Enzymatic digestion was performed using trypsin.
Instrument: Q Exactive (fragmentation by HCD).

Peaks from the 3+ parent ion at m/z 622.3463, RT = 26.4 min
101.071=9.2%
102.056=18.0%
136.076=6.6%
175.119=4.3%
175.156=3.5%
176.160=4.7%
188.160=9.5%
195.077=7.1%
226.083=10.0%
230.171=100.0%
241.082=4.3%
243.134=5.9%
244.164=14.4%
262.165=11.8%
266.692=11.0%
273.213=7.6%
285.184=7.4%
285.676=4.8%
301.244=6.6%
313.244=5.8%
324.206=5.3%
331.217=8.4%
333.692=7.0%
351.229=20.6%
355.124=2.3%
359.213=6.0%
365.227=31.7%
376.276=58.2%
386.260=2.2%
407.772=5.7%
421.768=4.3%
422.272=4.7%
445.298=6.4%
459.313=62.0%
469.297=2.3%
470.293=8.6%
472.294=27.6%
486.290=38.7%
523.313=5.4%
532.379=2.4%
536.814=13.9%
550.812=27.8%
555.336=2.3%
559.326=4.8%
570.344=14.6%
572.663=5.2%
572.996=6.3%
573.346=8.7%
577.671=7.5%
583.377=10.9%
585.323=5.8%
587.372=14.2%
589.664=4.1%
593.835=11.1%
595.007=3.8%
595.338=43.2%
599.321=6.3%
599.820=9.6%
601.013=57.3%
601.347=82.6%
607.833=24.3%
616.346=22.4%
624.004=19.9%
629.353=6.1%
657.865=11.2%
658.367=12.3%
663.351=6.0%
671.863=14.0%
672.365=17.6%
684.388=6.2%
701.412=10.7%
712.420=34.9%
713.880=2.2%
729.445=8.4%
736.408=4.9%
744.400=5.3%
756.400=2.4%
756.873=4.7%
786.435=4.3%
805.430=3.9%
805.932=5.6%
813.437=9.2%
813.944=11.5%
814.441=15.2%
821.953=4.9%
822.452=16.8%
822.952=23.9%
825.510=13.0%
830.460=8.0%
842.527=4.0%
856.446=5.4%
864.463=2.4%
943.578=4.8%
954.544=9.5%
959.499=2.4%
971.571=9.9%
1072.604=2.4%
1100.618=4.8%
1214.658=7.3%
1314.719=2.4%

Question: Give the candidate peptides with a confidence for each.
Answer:
* [TMT6plex]-TRLELEENQM[Oxidation]K[TMT6plex] (0.99)

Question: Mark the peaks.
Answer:
- 101.071: Imm-Q
- 102.056: Imm-E
- 230.171: intact tag
- 244.164: b2 2+
- 331.217: b1
- 365.227: b4 2+
- 376.276: y1
- 421.768: b5 2+
- 422.272: b5 2+ isotope
- 459.313: y2-CH4SO
- 470.293: b2-NH3
- 486.290: b6 2+
- 523.313: y2
- 550.812: b7 2+
- 583.377: b3-NH3
- 587.372: y3-CH4SO
- 599.321: b8-NH3 2+
- 601.013: precursor-CH4SO 3+
- 601.347: precursor-CH4SO 3+ isotope
- 607.833: b8 2+
- 616.346: precursor-H2O 3+
- 663.351: b9-NH3 2+
- 671.863: b9 2+
- 672.365: b9 2+ isotope
- 701.412: y4-CH4SO
- 712.420: b4-NH3
- 729.445: b4
- 825.510: b5-NH3
- 830.460: y5-CH4SO
- 842.527: b5
- 943.578: a6
- 954.544: b6-NH3
- 959.499: y6-CH4SO
- 971.571: b6
- 1100.618: b7
- 1214.658: b8
- 1314.719: y9-CH4SO

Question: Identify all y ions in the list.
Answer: y1 and y2.

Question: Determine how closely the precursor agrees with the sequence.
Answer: The error is +2.2 ppm relative to the theoretical m/z of 622.3449.

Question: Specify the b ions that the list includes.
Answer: b1, b2, b4, b5, b6, b7, b8 and b9.